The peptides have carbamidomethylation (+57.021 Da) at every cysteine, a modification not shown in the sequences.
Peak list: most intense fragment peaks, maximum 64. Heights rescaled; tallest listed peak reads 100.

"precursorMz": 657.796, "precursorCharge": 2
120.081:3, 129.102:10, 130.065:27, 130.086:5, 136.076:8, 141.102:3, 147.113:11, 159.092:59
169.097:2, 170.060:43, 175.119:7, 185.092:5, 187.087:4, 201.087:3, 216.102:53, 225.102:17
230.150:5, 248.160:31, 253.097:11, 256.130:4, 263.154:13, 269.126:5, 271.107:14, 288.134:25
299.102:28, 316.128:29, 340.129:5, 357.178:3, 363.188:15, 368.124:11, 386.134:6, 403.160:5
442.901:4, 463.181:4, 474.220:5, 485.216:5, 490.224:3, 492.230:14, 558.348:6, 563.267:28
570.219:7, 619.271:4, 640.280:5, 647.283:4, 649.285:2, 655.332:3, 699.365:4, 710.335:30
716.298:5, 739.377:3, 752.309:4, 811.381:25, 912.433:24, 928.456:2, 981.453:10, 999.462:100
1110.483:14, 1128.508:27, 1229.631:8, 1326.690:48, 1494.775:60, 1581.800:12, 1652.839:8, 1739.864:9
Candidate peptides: {"WESTTFAEDTK": "high"}
Intensity explained: 49%; Cleavages seen: 10 of 10; Specificity: one end was not made by the enzyme; Residues the ladder does not order: none
Fragment annotation:
120.081:3 <F immonium>, 129.102:10 <y1-H2O>, 130.065:27 <unassigned>, 130.086:5 <y1-NH3>, 136.076:8 <unassigned>, 141.102:3 <unassigned>, 147.113:11 <y1>, 159.092:59 <W immonium>
169.097:2 <unassigned>, 170.060:43 <unassigned>, 175.119:7 <unassigned>, 185.092:5 <unassigned>, 187.087:4 <unassigned>, 201.087:3 <internal-AE>, 216.102:53 <unassigned>, 225.102:17 <unassigned>
230.150:5 <y2-H2O>, 248.160:31 <y2>, 253.097:11 <unassigned>, 256.130:4 <unassigned>, 263.154:13 <unassigned>, 269.126:5 <unassigned>, 271.107:14 <unassigned>, 288.134:25 <a2>
299.102:28 <unassigned>, 316.128:29 <b2>, 340.129:5 <unassigned>, 357.178:3 <unassigned>, 363.188:15 <y3>, 368.124:11 <unassigned>, 386.134:6 <unassigned>, 403.160:5 <b3>
442.901:4 <unassigned>, 463.181:4 <internal-FAED>, 474.220:5 <y4-H2O>, 485.216:5 <unassigned>, 490.224:3 <unassigned>, 492.230:14 <y4>, 558.348:6 <unassigned>, 563.267:28 <y5>
570.219:7 <unassigned>, 619.271:4 <unassigned>, 640.280:5 <unassigned>, 647.283:4 <unassigned>, 649.285:2 <prec-NH3^2>, 655.332:3 <unassigned>, 699.365:4 <unassigned>, 710.335:30 <y6>
716.298:5 <unassigned>, 739.377:3 <unassigned>, 752.309:4 <unassigned>, 811.381:25 <y7>, 912.433:24 <y8>, 928.456:2 <unassigned>, 981.453:10 <y9-H2O>, 999.462:100 <y9>
1110.483:14 <unassigned>, 1128.508:27 <y10>, 1229.631:8 <unassigned>, 1326.690:48 <unassigned>, 1494.775:60 <unassigned>, 1581.800:12 <unassigned>, 1652.839:8 <unassigned>, 1739.864:9 <unassigned>

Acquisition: Derived from Sordaria macrospora. Proteogenomics study refining the genome annotation of the model fungus Sordaria macrospora by combining database searches, six-frame translation and de novo peptide sequencing. Wild-type mycelium was grown in different media (BMM, CM, SWG) and for different times (2 to 7 days) to cover developmental and physiological states, including detection of A-to-I RNA editing events. Experimental condition: strain: R19027 (wild type); genotype: wild type; genome: PRJNA391581; material: mycelium; time: 7 days; medium: BMM liquid medium; method: trypsin digestion, pH 8. Proteolysis was carried out with trypsin.